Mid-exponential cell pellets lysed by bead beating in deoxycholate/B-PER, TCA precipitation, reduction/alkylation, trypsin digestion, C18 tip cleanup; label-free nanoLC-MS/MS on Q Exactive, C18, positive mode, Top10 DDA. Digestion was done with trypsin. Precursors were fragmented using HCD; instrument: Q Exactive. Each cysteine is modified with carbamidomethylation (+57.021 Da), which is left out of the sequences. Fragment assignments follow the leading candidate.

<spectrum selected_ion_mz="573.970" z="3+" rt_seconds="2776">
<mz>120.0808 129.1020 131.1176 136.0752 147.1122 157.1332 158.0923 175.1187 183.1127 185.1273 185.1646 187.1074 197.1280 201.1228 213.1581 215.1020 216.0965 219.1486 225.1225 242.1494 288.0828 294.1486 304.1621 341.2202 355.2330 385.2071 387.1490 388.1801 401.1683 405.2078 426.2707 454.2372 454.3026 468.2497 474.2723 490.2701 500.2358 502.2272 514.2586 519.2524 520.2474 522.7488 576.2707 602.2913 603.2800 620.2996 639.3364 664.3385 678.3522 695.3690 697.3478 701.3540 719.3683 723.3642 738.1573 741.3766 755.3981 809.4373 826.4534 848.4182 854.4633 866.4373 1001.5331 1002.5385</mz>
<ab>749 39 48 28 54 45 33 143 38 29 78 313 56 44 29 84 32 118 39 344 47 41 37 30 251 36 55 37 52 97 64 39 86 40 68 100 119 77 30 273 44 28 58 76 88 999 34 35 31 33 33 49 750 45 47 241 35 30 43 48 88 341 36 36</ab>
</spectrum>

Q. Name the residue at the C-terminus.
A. R, arginine.

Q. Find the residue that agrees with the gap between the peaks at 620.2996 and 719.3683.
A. A difference of 99.0687 is observed; it matches valine (V), residue mass 99.0684.

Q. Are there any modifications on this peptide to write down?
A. No, none to report.

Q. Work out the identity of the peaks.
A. {"120.0808": "immonium F", "158.0923": "y1-NH3", "175.1187": "y1", "183.1127": "internal VT-H2O", "185.1646": "internal LV-CO", "201.1228": "internal VT", "213.1581": "internal LV", "216.0965": "internal TN", "225.1225": "b2-NH3", "242.1494": "b2", "288.0828": "internal GDD", "304.1621": "y2", "341.2202": "internal QLV", "355.2330": "b3", "385.2071": "internal LVGD", "387.1490": "internal VGDD", "388.1801": "y3-NH3", "401.1683": "internal GDDL", "405.2078": "y3", "454.3026": "b4", "490.2701": "y8^2", "502.2272": "y4-NH3", "519.2524": "y4", "602.2913": "y5-H2O", "603.2800": "y5-NH3", "620.2996": "y5", "701.3540": "y6-H2O", "719.3683": "y6", "723.3642": "b7-H2O", "741.3766": "b7", "848.4182": "y7-H2O", "854.4633": "b8", "866.4373": "y7", "1001.5331": "b9", "1002.5385": "b9 M+1"}

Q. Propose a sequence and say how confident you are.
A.
  IQLVGDDLFVTNTER [almost certain, 99%]

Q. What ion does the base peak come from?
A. Ion: y5. m/z: 620.2996. Corresponds to the last 5 residues (TNTER), charge 1+.

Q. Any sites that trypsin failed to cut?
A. It has none.